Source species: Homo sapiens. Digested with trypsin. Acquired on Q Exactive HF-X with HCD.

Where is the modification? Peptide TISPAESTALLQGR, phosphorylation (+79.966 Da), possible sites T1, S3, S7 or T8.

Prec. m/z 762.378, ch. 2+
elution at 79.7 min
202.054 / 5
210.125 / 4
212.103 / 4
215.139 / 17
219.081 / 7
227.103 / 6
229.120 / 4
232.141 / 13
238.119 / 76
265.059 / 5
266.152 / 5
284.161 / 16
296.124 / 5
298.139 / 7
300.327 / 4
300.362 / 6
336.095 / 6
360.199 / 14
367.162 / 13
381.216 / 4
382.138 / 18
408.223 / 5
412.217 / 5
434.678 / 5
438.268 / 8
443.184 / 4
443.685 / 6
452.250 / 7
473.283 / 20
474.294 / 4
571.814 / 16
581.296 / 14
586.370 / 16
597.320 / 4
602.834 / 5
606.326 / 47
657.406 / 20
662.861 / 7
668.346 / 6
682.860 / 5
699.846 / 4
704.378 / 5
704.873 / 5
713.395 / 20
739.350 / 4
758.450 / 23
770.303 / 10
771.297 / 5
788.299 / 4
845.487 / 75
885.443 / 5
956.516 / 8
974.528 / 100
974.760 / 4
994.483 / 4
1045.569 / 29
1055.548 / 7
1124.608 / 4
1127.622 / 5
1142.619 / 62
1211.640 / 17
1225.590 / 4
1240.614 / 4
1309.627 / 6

Modification site S3, peptide TIS(+79.97)PAESTALLQGR. Putting the modification on S3 matches b2 at 215.139 and y12 at 1309.627; putting it on T1 does not. The ion evidence from y8 at 845.487, y9 at 974.528 and y11 at 1142.619 matches a modified S3 and not a modification on S7. Fits S3, not T8: y8 at 845.487, y9 at 974.528 and y11 at 1142.619.

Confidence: 0.99
Ion assignments:
mz,ion
215.139,b2
232.141,y2
265.059,S(+79.97)P internal
284.161,b3-H3PO4
298.139,PAE internal
336.095,S(+79.97)PA internal
360.199,y3
381.216,b4-H3PO4
382.138,b3
452.250,b5-H3PO4
473.283,y4
571.814,y11^2
581.296,b6-H3PO4
586.370,y5
606.326,y12-H3PO4^2
657.406,y6
662.861,y13-H3PO4^2
713.395,precursor-H3PO4^2
758.450,y7
845.487,y8
956.516,y9-H2O
974.528,y9
1045.569,y10
1124.608,y11-H2O
1142.619,y11
1211.640,y12-H3PO4
1309.627,y12